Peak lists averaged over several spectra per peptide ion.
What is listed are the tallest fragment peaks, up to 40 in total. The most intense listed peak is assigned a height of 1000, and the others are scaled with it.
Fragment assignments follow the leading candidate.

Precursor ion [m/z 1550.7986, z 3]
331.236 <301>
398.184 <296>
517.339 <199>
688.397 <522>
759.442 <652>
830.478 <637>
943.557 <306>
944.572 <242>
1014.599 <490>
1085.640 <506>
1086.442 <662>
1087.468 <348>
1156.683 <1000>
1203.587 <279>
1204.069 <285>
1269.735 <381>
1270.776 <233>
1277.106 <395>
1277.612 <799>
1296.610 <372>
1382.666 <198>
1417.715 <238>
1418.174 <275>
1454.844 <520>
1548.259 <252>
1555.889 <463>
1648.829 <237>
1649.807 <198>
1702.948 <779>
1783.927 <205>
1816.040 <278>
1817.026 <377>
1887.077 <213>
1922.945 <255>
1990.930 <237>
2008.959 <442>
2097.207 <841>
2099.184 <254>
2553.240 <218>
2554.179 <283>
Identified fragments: 331.236 is y3, 517.339 is y5, 688.397 is y7, 759.442 is y8, 830.478 is y9, 943.557 is y10, 944.572 is y10 iso1, 1014.599 is y11, 1085.640 is y12, 1086.442 is b9, 1156.683 is y13, 1204.069 is b21^2+, 1269.735 is y14, 1277.612 is b22^2+, 1296.610 is b11, 1382.666 is b24^2+, 1418.174 is b25^2+, 1454.844 is y16, 1548.259 is b27^2+, 1555.889 is y17, 1648.829 is b15, 1649.807 is b15 iso1, 1702.948 is y18, 1816.040 is y19, 1817.026 is y19 iso1, 1887.077 is y20, 1990.930 is b18-H2O, 2008.959 is b18, 2097.207 is y22, 2554.179 is b22
Sequence: DDFANETHRPLGPVVC[Carbamidomethyl]ISPWN[Deamidated]FPLAIFTGQIAAALAAGNSVLAK
Posterior probability: 85%
Modifications: carbamidomethylation on C16 and deamidation on N21
Formula: C212H325N55O61S
Monoisotopic mass: 4649.3741 Da
Cleavages seen: 21 of 43
From protein: Bifunctional protein PutA (putA, P09546)
Protein positions: 759-802
Taxon: Escherichia coli

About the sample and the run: The sample derives from Escherichia coli. The method of fragmentation was HCD.